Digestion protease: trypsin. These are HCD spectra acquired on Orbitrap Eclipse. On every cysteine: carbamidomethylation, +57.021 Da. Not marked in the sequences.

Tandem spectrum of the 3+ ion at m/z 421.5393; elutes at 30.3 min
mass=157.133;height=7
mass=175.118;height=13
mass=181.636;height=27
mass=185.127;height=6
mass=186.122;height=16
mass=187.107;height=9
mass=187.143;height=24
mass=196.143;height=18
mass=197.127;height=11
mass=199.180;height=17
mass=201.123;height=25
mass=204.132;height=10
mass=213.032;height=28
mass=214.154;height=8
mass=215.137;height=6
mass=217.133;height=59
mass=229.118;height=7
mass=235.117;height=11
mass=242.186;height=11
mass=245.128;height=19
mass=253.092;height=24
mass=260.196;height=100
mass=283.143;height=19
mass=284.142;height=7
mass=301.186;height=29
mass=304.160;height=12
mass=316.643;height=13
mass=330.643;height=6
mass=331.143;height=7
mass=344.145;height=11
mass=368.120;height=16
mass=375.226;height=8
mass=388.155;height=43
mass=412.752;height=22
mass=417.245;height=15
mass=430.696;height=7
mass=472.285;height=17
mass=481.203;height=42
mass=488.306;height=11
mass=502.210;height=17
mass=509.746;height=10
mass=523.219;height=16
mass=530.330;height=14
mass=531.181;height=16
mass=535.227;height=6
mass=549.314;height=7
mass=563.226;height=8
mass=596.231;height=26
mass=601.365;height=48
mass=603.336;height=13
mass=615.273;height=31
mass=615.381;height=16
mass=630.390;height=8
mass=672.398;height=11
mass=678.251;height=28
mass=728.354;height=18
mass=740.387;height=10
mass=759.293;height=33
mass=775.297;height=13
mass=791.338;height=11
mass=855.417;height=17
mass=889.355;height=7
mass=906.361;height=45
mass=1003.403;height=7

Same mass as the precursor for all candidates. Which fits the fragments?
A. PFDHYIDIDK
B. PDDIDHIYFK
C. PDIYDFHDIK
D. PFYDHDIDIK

D fits best. Matching b and y ions: 5 for A, 0 for B, 4 for C and 14 for D.

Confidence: 0.99
Identified fragments: 260.196 -> y2, 375.226 -> y3, 488.306 -> y4, 603.336 -> y5, 740.387 -> y6, 855.417 -> y7, 509.746 -> y8(2+), 245.128 -> b2, 523.219 -> b4, 330.643 -> b5(2+), 775.297 -> b6, 388.155 -> b6(2+), 1003.403 -> b8, 502.210 -> b8(2+), 242.186 -> y2-H2O, 217.133 -> a2, 344.145 -> int. DID, 368.120 -> int. DHD, 481.203 -> int. DHDI, 531.181 -> int. YDHD, 563.226 -> int. FYDH